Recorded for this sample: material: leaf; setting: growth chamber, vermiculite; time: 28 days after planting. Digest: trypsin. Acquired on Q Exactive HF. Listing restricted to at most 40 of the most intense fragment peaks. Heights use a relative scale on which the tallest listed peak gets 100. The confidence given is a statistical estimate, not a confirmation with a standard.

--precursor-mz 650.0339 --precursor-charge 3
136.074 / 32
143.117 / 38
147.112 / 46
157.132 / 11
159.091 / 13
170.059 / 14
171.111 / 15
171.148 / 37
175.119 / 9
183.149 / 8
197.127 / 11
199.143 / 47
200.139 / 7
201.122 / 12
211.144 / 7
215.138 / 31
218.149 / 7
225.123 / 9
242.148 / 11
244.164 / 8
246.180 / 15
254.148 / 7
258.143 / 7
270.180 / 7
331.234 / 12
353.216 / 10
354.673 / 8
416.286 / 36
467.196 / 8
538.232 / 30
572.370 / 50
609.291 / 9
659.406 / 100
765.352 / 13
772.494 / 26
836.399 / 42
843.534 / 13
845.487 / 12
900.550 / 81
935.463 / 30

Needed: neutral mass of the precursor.
1947.080 Da = 3 × (m/z − 1.00728).

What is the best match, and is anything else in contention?
AVGYM[Oxidation]VAQVLGAISGVGLVK - 0.99

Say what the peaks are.
imm. Y 136.07, a(2) 143.12, y(1) 147.11, b(2) 171.11, a(3) 200.14, int IS 201.12, int LGA 242.15, y(2) 246.18, int ISG 258.14, int VLG 270.18, y(4) 416.29, int VGYM[Oxidation] 467.20, b(5) 538.23, y(6) 572.37, y(7) 659.41, y(8) 772.49, b(8) 836.40, y(9) 843.53, y(10) 900.55, b(9) 935.46

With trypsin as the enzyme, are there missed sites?
No, none.

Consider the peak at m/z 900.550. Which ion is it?
mz=900.550; ion=y(10); description=the last 10 residues (GAISGVGLVK), charge 1+

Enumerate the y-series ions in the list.
y1, y2, y4, y6, y7, y8, y9 and y10.